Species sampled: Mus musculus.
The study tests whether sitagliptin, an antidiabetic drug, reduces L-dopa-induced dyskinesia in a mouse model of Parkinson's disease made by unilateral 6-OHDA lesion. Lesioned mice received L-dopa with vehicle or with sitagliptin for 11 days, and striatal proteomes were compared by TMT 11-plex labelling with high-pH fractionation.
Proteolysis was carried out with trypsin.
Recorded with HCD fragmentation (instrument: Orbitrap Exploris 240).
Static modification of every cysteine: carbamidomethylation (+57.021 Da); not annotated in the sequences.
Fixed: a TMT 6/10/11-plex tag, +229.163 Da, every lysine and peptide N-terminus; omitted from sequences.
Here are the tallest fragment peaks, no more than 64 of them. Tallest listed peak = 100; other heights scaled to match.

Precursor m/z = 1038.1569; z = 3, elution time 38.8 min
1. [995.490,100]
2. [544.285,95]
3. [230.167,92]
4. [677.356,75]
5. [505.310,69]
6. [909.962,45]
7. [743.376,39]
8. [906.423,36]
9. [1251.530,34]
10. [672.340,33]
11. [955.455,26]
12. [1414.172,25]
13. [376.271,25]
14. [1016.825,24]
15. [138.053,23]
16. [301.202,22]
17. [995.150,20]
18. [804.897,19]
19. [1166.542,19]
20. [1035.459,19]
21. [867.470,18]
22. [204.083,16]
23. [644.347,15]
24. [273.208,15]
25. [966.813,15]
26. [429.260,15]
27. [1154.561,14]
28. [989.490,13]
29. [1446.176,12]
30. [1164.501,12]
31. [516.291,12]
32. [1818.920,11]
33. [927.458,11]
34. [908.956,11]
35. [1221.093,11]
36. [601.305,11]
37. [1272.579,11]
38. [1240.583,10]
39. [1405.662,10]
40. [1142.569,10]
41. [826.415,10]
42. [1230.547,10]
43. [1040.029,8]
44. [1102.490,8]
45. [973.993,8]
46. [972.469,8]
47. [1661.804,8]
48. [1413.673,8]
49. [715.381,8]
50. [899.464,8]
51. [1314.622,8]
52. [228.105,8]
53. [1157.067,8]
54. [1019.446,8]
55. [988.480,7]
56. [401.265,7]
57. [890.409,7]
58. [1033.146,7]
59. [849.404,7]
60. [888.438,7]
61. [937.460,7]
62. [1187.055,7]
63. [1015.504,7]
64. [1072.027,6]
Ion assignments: 376.271 y1+ +K, 505.310 y2+ +E, 677.356 y4+ +GD, 849.404 y6+ +GD, 906.423 y7+ +G, 1035.459 y8+ +E, 1164.501 y9+ +E, 1251.530 y10+ +S, 804.897 y11++ +K, 1818.920 y13+ +PL, 909.962 y13++, 973.993 y14++ +Q, 301.202 b1+ +A, 429.260 b2+ +Q, 544.285 b3+ +D, 601.305 b4+ +G, 672.340 b5+ +A, 743.376 b6+ +A, 890.409 b7+ +M[Oxidation], 1019.446 b8+ +E, 826.415 b7-CH4SO+, 955.455 b8-CH4SO+, 1102.490 b9-CH4SO+, 1230.547 b10-CH4SO+, 273.208 a1+, 401.265 a2+, 516.291 a3+, 644.347 a5+, 715.381 a6+, 1016.825 precursor-CH4SO+++, 230.167 whole tag
Putative peptide: AQDGAAM[Oxidation]EM[Oxidation]QPLKSEEGGDGDEK
Est. probability: 0.99
Could also be: none in contention
Modified residues: oxidation on M7 and oxidation on M9; Molecular formula: C119[13C]12H213N30[15N]3O49S2; Monoisotopic mass: 3111.4945 Da; Error: -14.6 ppm; Share of listed intensity explained: 64%; Backbone bonds with an ion: 19 of 22; Source protein: Plasma membrane calcium-transporting ATPase 1 (Atp2b1, G5E829); Precursor neutral mass: 3111.449 Da